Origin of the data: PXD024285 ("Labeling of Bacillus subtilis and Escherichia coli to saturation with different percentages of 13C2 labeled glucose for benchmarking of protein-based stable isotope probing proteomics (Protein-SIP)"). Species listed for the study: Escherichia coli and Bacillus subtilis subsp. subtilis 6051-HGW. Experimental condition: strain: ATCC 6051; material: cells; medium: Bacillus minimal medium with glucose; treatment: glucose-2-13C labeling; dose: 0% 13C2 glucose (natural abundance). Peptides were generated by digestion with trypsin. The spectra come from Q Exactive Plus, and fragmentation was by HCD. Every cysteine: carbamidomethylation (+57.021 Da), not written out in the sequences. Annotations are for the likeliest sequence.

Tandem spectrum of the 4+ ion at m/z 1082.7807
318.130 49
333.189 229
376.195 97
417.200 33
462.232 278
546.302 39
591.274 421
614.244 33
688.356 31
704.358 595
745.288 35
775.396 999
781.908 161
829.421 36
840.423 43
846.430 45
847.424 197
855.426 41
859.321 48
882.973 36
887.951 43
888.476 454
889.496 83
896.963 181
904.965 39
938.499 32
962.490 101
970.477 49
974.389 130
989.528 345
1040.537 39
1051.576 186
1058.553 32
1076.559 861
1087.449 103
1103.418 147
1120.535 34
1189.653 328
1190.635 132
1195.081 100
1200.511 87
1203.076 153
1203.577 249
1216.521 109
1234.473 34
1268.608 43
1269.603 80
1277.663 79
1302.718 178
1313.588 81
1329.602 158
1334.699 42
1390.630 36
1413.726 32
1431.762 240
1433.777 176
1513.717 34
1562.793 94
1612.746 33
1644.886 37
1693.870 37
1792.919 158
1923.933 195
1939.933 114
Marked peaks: b3 (318.13), y3 (333.19), b4 (417.20), y4 (462.23), y5 (591.27), internal PGDNTE (614.24), b7 (688.36), y6 (704.36), y7 (775.40), b15(2+) (781.91), b16(2+) (847.42), b17-H2O(2+) (887.95), y8 (888.48), b17(2+) (896.96), b9 (938.50), b18(2+) (970.48), y9 (989.53), b10 (1051.58), y10-H2O (1058.55), y10 (1076.56), y11 (1189.65), y22(2+) (1195.08), b23-H2O(2+) (1203.58), y23(2+) (1268.61), b12 (1277.66), y12 (1302.72), b13 (1334.70), b26-H2O(2+) (1390.63), y13 (1431.76), b14 (1433.78), b28(2+) (1513.72), b15 (1562.79), y15 (1644.89), b16 (1693.87), b17 (1792.92), b18 (1939.93)
Hits:
* TTDVTGIIHLPEGVEMVM[Oxidation]PGDNTEMNVELISTIAIEEGTR	leaning
* TTDVTGIIHLPEGVEMVMPGDNTEM[Oxidation]NVELISTIAIEEGTR	doubtful
From protein: Elongation factor Tu (tuf, P33166) | Species: Bacillus subtilis | Neutral mass: 4327.094 Da